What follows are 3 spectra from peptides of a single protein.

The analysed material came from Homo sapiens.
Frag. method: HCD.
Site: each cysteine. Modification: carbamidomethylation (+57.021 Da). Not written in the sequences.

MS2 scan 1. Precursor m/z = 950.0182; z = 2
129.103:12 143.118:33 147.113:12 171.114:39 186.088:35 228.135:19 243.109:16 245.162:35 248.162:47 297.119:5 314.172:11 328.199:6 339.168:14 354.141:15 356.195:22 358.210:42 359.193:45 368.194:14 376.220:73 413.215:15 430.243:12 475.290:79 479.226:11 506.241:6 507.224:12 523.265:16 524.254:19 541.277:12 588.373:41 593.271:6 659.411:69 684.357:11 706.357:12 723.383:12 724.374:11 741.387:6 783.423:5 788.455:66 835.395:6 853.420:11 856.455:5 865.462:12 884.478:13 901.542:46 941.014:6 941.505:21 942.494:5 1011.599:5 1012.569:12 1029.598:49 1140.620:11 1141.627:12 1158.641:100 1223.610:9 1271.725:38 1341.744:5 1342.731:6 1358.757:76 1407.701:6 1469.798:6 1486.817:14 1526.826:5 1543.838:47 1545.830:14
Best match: GLGQGQSLEQLEALVQTK - 99%
Peak identities: y1-H2O (129.103); a2 (143.118); y1 (147.113); b2 (171.114); internal-GQ (186.088); b3 (228.135); internal-GQG (243.109); y2 (248.162); internal-LEA (314.172); a4 (328.199); b4-NH3 (339.168); b4 (356.195); y3-H2O (358.210); y3-NH3 (359.193); y3 (376.220); b5 (413.215); y4 (475.290); b6-H2O (523.265); b6-NH3 (524.254); b6 (541.277); y5 (588.373); y6 (659.411); b8-H2O (723.383); b8 (741.387); y7 (788.455); y16-NH3++ (856.455); y8 (901.542); precursor-H2O++ (941.014); precursor-NH3++ (941.505); y9-NH3 (1012.569); y9 (1029.598); y10-H2O (1140.620); y10-H2O M+1 (1141.627); y10 (1158.641); y11 (1271.725); y12-NH3 (1341.744); y12 (1358.757); y13-NH3 (1469.798); y13 (1486.817); y14 (1543.838)

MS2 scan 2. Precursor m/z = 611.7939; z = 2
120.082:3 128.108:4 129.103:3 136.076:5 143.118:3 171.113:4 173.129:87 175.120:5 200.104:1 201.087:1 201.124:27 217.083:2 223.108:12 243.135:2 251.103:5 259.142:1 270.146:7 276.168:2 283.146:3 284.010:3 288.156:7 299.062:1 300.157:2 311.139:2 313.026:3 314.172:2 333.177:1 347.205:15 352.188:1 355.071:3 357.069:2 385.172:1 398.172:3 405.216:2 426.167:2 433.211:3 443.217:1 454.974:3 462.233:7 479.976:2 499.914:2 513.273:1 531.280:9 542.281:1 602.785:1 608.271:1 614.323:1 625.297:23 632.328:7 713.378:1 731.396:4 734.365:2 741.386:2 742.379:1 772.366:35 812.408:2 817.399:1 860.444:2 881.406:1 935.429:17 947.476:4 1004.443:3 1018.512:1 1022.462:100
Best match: TVSYFYDATR - 99%
Peak identities: F immonium (120.082); Y immonium (136.076); a2 (173.129); y1 (175.120); b2 (201.124); internal-SY-CO (223.108); internal-SY (251.103); y2-NH3 (259.142); b3-H2O (270.146); y2 (276.168); internal-YF-CO (283.146); b3 (288.156); internal-YF (311.139); y3 (347.205); internal-SYF (398.172); internal-FYD (426.167); b4-H2O (433.211); y4 (462.233); precursor-H2O++ (602.785); y5-NH3 (608.271); y5 (625.297); y6 (772.366); y7 (935.429); y8-H2O (1004.443); y8 (1022.462)

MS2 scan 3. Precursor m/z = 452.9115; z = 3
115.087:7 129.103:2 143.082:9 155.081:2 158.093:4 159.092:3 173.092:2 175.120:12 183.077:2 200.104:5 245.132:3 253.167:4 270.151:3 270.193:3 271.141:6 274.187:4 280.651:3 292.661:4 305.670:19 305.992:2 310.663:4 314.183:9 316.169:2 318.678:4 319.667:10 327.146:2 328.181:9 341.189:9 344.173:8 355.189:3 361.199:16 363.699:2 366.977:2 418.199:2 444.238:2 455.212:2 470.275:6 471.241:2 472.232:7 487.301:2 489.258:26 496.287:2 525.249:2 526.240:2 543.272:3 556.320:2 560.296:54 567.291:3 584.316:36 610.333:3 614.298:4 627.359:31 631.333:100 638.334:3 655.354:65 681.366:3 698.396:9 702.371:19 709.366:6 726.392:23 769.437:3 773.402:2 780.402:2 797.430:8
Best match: LREANAAAAQWR - 99%
Peak identities: internal-AA-CO (115.087); internal-AA (143.082); y1-NH3 (158.093); W immonium (159.092); y1 (175.120); internal-AQ (200.104); y3++ (245.132); b2-NH3 (253.167); b2 (270.193); internal-AAQ (271.141); y4++ (280.651); b5++ (292.661); y5++ (316.169); b6-NH3++ (319.667); b6++ (328.181); y2-NH3 (344.173); b7-NH3++ (355.189); y2 (361.199); b7++ (363.699); b4 (470.275); y3-NH3 (472.232); y3 (489.258); y4-NH3 (543.272); a5 (556.320); y4 (560.296); b5-NH3 (567.291); b5 (584.316); a6 (627.359); y5 (631.333); b6 (655.354); a7 (698.396); y6 (702.371); b7-NH3 (709.366); b7 (726.392); a8 (769.437); y7 (773.402); b8-NH3 (780.402); b8 (797.430)

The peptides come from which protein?
Homer protein homolog 3 (HOMER3, Q9NSC5).

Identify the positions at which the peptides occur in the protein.
TVSYFYDATR (36-45), LREANAAAAQWR (203-214), GLGQGQSLEQLEALVQTK (250-267).

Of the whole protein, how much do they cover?
40 of 361 residues (11%).